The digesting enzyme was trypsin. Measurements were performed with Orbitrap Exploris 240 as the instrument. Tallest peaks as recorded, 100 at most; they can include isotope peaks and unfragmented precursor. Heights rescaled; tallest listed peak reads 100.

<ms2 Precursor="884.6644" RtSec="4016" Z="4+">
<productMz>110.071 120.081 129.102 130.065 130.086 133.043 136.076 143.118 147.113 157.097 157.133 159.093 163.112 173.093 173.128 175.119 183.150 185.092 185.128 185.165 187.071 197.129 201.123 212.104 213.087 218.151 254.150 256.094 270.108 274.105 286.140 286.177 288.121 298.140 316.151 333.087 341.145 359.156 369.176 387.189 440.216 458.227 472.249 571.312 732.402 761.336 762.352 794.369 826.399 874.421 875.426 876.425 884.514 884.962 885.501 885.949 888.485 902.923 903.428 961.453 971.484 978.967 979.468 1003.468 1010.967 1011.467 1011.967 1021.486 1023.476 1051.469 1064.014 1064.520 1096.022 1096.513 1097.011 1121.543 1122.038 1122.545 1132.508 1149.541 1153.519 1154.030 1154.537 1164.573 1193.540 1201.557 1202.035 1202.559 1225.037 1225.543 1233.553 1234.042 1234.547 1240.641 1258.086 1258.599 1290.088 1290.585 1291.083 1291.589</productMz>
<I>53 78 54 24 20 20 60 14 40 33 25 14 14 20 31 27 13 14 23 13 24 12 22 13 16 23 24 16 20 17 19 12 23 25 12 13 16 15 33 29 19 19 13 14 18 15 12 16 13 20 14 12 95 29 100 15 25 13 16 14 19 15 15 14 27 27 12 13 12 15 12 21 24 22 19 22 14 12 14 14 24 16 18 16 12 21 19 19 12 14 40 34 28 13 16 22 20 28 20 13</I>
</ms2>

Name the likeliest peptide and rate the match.
- VGETALADSILC[Carbamidomethyl]DGLTDAFHNYHM[Oxidation]GVTAENVAK: 0.99

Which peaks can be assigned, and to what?
y1 at 147.113, y2 at 218.151, y7 at 732.402, y9 at 888.485, y16^2+ at 902.923, y18^2+ at 1010.967, y20^2+ at 1096.022, y21^2+ at 1153.519, y22^2+ at 1233.553, y23^2+ at 1290.088, b2 at 157.097, b3 at 286.140, b4 at 387.189, b5 at 458.227, b6 at 571.312, y1-NH3 at 130.086, y2-NH3 at 201.123, y18-CH4SO^2+ at 978.967, y20-CH4SO^2+ at 1064.014, y22-NH3^2+ at 1225.037, y23-CH4SO^2+ at 1258.086, b4-H2O at 369.176, b5-H2O at 440.216, b9-H2O at 826.399, a2 at 129.102, int AL-CO at 157.133, int TA at 173.093, int AL at 185.128, int GE at 187.071, int ADS-H2O at 256.094, int GET-H2O at 270.108, int ADS at 274.105, int TAL at 286.177, int GET at 288.121, int DSI-H2O at 298.140, int DSI at 316.151, int C[Carbamidomethyl]DG at 333.087, int GETA at 359.156, imm. H at 110.071, imm. F at 120.081, imm. C(cam) at 133.043, imm. Y at 136.076, y16^2+ M+1 at 903.428, y18-CH4SO^2+ M+1 at 979.468, y18^2+ M+1 at 1011.467, y18^2+ M+2 at 1011.967, y20-CH4SO^2+ M+1 at 1064.520, y21^2+ M+1 at 1154.030, y21^2+ M+2 at 1154.537, y22-NH3^2+ M+1 at 1225.543, y23-CH4SO^2+ M+1 at 1258.599, y23^2+ M+1 at 1290.585, y23^2+ M+2 at 1291.083, y23^2+ M+3 at 1291.589

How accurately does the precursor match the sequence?
Theoretical m/z 884.6672; mass error -3.1 ppm.